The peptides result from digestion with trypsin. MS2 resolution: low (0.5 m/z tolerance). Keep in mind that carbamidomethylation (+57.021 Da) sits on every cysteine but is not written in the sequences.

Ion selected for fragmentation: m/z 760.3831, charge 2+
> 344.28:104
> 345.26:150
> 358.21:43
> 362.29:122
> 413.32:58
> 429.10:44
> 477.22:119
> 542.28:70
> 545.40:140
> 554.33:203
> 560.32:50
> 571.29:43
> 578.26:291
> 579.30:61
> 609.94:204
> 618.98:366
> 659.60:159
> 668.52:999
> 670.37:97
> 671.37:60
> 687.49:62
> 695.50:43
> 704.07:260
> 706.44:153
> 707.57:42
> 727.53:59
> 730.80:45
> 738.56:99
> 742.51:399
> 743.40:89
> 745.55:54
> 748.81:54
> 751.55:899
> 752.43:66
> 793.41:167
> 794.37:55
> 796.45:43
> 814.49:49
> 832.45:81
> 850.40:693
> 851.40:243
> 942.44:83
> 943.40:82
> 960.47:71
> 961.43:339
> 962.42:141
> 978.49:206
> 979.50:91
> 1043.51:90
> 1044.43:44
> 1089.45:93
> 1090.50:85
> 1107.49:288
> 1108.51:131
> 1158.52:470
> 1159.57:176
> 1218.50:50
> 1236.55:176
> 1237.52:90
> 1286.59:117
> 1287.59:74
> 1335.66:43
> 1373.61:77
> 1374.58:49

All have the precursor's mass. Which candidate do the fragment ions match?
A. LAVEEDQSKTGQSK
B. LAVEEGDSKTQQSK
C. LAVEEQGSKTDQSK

Answer: C (LAVEEQGSKTDQSK).

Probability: 99%
Marked peaks: 344.28 -> y3-H2O; 345.26 -> y3-NH3; 362.29 -> y3; 413.32 -> b4; 477.22 -> y4; 542.28 -> b5; 545.40 -> y10-H2O²⁺; 554.33 -> y10²⁺; 560.32 -> y5-H2O; 578.26 -> y5; 579.30 -> y5 13C; 609.94 -> y11-H2O²⁺; 618.98 -> y11²⁺; 668.52 -> y12²⁺; 670.37 -> b6; 704.07 -> y13²⁺; 706.44 -> y6; 707.57 -> y6 13C; 727.53 -> b7; 751.55 -> parent-H2O²⁺; 793.41 -> y7; 794.37 -> y7 13C; 796.45 -> b8-H2O; 814.49 -> b8; 832.45 -> y8-H2O; 850.40 -> y8; 851.40 -> y8 13C; 942.44 -> b9; 960.47 -> y9-H2O; 961.43 -> y9-NH3; 962.42 -> y9-NH3 13C; 978.49 -> y9; 979.50 -> y9 13C; 1043.51 -> b10; 1044.43 -> b10 13C; 1089.45 -> y10-H2O; 1107.49 -> y10; 1108.51 -> y10 13C; 1158.52 -> b11; 1159.57 -> b11 13C; 1218.50 -> y11-H2O; 1236.55 -> y11; 1237.52 -> y11 13C; 1286.59 -> b12; 1287.59 -> b12 13C; 1335.66 -> y12; 1373.61 -> b13; 1374.58 -> b13 13C